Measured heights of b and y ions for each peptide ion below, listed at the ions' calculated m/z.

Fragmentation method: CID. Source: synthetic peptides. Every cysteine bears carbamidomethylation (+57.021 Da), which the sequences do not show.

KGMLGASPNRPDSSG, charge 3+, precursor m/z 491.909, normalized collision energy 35
699.843 [100] b(14)^2; 415.194 [82] y(8)^2; 645.339 [43] b(7); 656.327 [43] b(13)^2; 462.183 [16] y(5);
558.307 [16] b(6); 323.173 [15] b(7)^2; 458.710 [13] y(9)^2; 829.380 [12] y(8); 612.811 [10] b(12)^2;
163.071 [5] y(2); 309.646 [4] y(6)^2; 430.248 [4] b(4); 732.327 [4] y(7); 618.284 [4] y(6);
673.312 [3] y(14)^2; 522.739 [2] y(11)^2; 279.657 [2] b(6)^2; 250.103 [1] y(3); 555.298 [1] b(11)^2;
371.699 [1] b(8)^2; 579.281 [1] y(12)^2; 916.412 [1] y(9); 317.164 [1] b(3); 186.124 [1] b(2);
366.667 [1] y(7)^2; 244.138 [1] b(5)^2; 365.130 [1] y(4); 742.392 [1] b(8); 856.435 [1] b(9);
494.228 [1] y(10)^2; 159.086 [1] b(3)^2

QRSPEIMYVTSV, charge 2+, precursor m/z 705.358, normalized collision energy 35
603.303 [100] b(10)^2; 1104.551 [77] b(9); 552.779 [67] b(9)^2; 646.819 [51] b(11)^2; 842.419 [41] b(7);
1005.482 [38] b(8); 503.245 [26] b(8)^2; 568.298 [25] y(5); 306.166 [20] y(3); 598.294 [19] b(5);
1205.598 [14] b(10); 405.234 [9] y(4); 812.422 [8] y(7); 711.378 [6] b(6); 1125.550 [4] y(10);
641.329 [3] y(11)^2; 372.199 [3] b(3); 205.118 [3] y(2); 285.167 [2] b(2); 1038.518 [2] y(9);
421.713 [2] b(7)^2; 469.252 [2] b(4); 941.465 [1] y(8); 1292.630 [1] b(11); 356.193 [1] b(6)^2;
699.338 [1] y(6); 1281.651 [1] y(11)

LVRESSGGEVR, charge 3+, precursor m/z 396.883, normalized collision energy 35
488.744 [100] y(9)^2; 517.273 [43] y(5); 538.278 [38] y(10)^2; 274.187 [28] y(2); 460.251 [23] y(4);
185.134 [17] b(3)^2; 672.367 [13] b(6); 302.656 [11] y(6)^2; 213.160 [11] b(2); 403.230 [11] y(3);
585.336 [9] b(5); 604.305 [7] y(6); 175.119 [5] y(1); 498.303 [5] b(4); 729.389 [3] b(7);
365.198 [3] b(7)^2; 293.171 [3] b(5)^2; 369.261 [3] b(3); 346.172 [1] y(7)^2; 249.655 [1] b(4)^2;
786.410 [1] b(8); 202.119 [1] y(3)^2; 691.337 [1] y(7); 507.764 [1] b(10)^2; 915.453 [1] b(9);
410.693 [1] y(8)^2; 820.380 [1] y(8); 230.629 [1] y(4)^2; 137.597 [1] y(2)^2; 976.481 [1] y(9)